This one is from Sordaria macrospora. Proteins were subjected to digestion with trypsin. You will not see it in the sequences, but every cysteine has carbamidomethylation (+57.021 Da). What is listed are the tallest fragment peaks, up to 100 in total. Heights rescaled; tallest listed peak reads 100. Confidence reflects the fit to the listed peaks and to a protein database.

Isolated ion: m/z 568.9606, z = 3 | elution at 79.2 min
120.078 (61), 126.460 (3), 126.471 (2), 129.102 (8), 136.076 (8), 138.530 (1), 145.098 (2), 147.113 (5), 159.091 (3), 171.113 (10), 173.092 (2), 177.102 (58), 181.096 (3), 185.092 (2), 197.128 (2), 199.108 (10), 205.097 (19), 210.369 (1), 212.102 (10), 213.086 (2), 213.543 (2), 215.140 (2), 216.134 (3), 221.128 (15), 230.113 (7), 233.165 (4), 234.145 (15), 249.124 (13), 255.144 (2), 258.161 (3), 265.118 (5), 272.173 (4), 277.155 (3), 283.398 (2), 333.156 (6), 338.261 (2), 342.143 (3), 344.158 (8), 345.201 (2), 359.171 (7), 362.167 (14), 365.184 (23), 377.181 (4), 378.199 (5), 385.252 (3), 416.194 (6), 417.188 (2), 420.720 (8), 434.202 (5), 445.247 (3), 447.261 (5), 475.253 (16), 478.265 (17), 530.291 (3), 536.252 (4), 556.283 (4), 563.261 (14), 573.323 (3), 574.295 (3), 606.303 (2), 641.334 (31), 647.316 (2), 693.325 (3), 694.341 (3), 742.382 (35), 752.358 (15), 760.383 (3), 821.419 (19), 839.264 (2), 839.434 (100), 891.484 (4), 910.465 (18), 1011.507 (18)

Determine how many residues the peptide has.
Residue count: 15.

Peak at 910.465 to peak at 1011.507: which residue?
Between the peaks lies a gap of 101.042, matching threonine (T), for which the residue mass is 101.048.

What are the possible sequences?
GFQTFITAPTYLMSK
P(correct): 99%
Not ruled out: -

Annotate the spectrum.
839.43 (y7) | 177.10 (a2) | 742.38 (y6) | 641.33 (y5) | 365.18 (y3) | 821.42 (y7-H2O) | 205.10 (b2) | 910.47 (y8) | 1011.51 (y9) | 478.27 (y4) | 475.25 (internal PTYL) | 221.13 (internal TF-CO) | 234.15 (y2) | 563.26 (b5-H2O) | 249.12 (internal TF) | 212.10 (internal QT-H2O) | 199.11 (internal PT) | 171.11 (internal PT-CO) | 129.10 (y1-H2O) | 136.08 (immonium Y) | 359.17 (internal FQT-H2O) | 230.11 (internal QT) | 333.16 (b3) | 416.19 (b4-H2O) | 147.11 (y1) | 265.12 (internal TY) | 378.20 (internal TYL) | 434.20 (b4) | 377.18 (internal FQT) | 277.16 (internal YL) | 693.33 (internal PTYLMS) | 181.10 (internal PT-H2O) | 216.13 (y2-H2O) | 197.13 (internal IT-H2O) | 173.09 (internal TA) | 215.14 (internal IT) | 145.10 (internal TA-CO)

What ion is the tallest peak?
The annotation at m/z 839.434 is y7, which stands for the last 7 residues (PTYLMSK), charge 1+.

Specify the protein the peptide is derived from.
Enoyl reductase (ER) domain-containing protein (SMACR_00250, A0A8S9A423), residues 119 to 133.

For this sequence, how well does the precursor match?
Taking 568.9604 as the calculated m/z, the error equals +0.4 ppm.